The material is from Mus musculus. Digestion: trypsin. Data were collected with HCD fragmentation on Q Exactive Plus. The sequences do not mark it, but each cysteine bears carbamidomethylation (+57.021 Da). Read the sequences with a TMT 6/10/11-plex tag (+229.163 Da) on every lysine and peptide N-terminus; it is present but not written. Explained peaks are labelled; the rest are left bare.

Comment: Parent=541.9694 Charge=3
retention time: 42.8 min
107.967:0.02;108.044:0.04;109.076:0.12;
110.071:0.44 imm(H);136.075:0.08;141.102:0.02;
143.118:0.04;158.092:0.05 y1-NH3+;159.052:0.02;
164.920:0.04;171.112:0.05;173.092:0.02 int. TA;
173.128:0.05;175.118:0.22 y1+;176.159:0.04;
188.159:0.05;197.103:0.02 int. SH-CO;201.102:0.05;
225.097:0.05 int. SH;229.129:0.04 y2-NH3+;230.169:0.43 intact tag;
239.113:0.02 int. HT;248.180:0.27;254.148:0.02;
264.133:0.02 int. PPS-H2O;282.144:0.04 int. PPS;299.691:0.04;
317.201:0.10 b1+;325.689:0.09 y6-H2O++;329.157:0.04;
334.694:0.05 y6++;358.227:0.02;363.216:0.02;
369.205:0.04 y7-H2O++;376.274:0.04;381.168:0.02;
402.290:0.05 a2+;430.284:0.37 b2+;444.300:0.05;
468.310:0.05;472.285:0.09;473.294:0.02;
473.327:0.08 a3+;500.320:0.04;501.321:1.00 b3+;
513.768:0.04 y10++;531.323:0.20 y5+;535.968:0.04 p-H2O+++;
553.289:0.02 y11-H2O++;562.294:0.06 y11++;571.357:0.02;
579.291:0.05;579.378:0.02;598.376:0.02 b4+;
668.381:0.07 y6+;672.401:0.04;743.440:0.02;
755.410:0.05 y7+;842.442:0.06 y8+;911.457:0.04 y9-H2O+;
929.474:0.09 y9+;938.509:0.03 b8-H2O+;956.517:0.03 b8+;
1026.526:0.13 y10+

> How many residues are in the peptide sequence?
Residue count: 14.

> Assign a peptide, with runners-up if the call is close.
1. SLAPPSSSHTAIAR, high